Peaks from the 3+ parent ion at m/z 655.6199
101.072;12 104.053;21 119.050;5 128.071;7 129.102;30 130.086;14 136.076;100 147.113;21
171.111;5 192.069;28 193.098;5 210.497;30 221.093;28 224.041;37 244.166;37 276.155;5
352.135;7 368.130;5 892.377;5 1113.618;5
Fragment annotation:
147.113 y1
221.093 b2
368.130 b3
129.102 y1-H2O
130.086 y1-NH3
892.377 y16-H2O²⁺
193.098 a2
104.053 M immonium
136.076 Y immonium
Leading candidate: YGM[Oxidation]IYVDRDNEGNGSMK (40%) or YGMIYVDRDNEGNGSM[Oxidation]K (15%)
Same sequence; the site is what is uncertain.
Measured neutral mass: 1963.838 Da

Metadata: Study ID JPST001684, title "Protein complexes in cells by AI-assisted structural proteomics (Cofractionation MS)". Organism(s): Bacillus subtilis subsp. subtilis str. 168. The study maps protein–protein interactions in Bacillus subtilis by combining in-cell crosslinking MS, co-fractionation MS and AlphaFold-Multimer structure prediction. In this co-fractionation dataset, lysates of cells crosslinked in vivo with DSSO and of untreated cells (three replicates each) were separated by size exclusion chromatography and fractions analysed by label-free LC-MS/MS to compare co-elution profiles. Protease for the digest: trypsin. Source instrument: Q Exactive.